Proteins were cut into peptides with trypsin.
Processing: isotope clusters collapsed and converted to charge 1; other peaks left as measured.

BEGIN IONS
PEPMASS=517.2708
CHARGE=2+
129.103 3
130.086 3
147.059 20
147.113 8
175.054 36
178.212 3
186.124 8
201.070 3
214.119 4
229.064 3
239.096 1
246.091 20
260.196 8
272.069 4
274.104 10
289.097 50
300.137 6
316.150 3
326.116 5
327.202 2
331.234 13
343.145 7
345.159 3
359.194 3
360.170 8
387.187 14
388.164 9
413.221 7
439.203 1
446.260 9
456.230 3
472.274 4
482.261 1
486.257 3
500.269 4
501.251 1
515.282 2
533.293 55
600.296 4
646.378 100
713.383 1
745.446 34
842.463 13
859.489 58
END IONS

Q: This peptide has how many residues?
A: 9 residues.

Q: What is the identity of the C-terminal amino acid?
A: Lysine [K].

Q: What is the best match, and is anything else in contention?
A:
- [Carbamyl]-MNVLSDALK (90%)

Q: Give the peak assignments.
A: y6 = 646.38; y8 = 859.49; y5 = 533.29; b2 = 289.10; b1 = 175.05; y7 = 745.45; a1 = 147.06; internal LSDA = 387.19; y8-NH3 = 842.46; y3 = 331.23; internal SDA = 274.10; b3 = 388.16; y4 = 446.26; a3 = 360.17; y1 = 147.11; internal NV-CO = 186.12; y2 = 260.20; b2-NH3 = 272.07; internal NV = 214.12; y1-H2O = 129.10; internal LSD = 316.15; y1-NH3 = 130.09; y5-H2O = 515.28; internal NVL = 327.20; b4 = 501.25

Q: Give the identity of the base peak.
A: m/z 646.378 represents y6, namely the last 6 residues (LSDALK), charge 1+.

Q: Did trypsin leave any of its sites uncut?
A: Zero.

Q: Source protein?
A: 40S ribosomal protein S15Aa (LOC118267106, A0A2H1VY86, Spodoptera frugiperda), residues 4 to 12; number of other genes with the same peptide: 1.

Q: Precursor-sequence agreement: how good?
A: Calculated m/z: 517.2710; error: -0.3 ppm.